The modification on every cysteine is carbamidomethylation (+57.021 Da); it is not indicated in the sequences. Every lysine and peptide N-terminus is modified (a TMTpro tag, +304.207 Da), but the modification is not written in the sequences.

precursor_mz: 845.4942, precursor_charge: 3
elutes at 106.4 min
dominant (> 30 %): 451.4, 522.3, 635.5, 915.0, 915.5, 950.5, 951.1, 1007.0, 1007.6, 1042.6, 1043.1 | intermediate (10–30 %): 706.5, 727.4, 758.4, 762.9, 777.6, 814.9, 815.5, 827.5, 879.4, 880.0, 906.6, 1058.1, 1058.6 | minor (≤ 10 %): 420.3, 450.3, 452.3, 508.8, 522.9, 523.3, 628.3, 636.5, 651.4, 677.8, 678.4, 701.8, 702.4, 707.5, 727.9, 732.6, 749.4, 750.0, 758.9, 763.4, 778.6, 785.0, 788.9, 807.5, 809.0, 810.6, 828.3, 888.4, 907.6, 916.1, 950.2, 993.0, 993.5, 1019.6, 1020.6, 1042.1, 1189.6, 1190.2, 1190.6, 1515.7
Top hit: DLRPDDLTATIIEAALAK
Confidence: 99%
Competing matches: n/a
Mods: only the fixed ones
Elemental formula: C100[13C]14H194N24[15N]4O35
Intensity explained: 57%
Backbone bonds with an ion: 11 of 17
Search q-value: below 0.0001
Protein: 3-ketoacyl-CoA thiolase, Acetyl-CoA acetyltransferase (KY5_3277, A0A291Q9Z2)
Organism: Streptomyces formicae
Explained peaks:
- 451.4: y1
- 522.3: y2
- 635.5: y3
- 706.5: y4
- 777.6: y5
- 906.6: y6
- 1019.6: y7
- 1058.6: y17++
- 420.3: b1
- 508.8: b6++
- 651.4: b9++
- 701.8: b10++
- 1515.7: b11
- 758.4: b11++
- 814.9: b12++
- 879.4: b13++
- 915.0: b14++
- 950.5: b15++
- 1007.0: b16++
- 1042.6: b17++
- 452.3: y1 isotope
- 636.5: y3 isotope
- 707.5: y4 isotope
- 778.6: y5 isotope
- 907.6: y6 isotope
- 1020.6: y7 isotope

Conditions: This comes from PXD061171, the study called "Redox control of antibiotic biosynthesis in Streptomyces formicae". Source species: Streptomyces formicae. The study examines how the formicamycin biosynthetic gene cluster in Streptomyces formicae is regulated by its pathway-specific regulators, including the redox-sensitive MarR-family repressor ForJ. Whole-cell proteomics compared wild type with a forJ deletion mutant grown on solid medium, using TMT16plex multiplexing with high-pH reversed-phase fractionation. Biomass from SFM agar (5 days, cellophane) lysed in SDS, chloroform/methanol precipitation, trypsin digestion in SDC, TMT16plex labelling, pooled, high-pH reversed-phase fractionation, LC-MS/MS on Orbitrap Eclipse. Protein cleavage by trypsin. Fragmentation by CID; spectra measured on Orbitrap Eclipse. Fragment masses are of low resolution, good to about 0.5 m/z.